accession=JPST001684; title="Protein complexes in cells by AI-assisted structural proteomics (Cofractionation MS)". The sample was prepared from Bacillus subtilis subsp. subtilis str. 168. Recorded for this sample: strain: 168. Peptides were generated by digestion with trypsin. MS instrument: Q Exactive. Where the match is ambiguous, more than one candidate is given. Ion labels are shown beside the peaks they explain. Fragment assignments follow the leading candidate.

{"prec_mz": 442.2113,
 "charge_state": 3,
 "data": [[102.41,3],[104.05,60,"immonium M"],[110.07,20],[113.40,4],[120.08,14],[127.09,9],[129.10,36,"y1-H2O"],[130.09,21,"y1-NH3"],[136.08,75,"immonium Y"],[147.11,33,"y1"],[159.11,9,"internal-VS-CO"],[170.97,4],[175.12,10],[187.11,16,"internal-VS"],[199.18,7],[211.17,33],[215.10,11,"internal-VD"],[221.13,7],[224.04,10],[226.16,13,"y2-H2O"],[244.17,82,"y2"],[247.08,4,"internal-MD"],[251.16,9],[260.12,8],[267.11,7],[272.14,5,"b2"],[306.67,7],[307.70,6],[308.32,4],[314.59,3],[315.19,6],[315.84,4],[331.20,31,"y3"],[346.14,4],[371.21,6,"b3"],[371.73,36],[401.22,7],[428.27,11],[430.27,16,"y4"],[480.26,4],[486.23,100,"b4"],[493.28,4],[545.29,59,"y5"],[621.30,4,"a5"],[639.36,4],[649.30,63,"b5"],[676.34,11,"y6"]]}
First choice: N[+0.9840]RVDYMDVSPK
Estimated probability: 99%
Lower-ranked matches: none close
Modified residues: deamidation on N1 | Elemental formula: C56H89N15O20S | Calculated monoisotopic mass: 1323.6129 Da | Mass error: -0.6 ppm | Share of listed intensity explained: 73% | Bonds covered: 9 of 10 | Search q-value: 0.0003 | Protein: DNA-directed RNA polymerase subunit beta (rpoB, P37870) | Observed mass: 1323.612 Da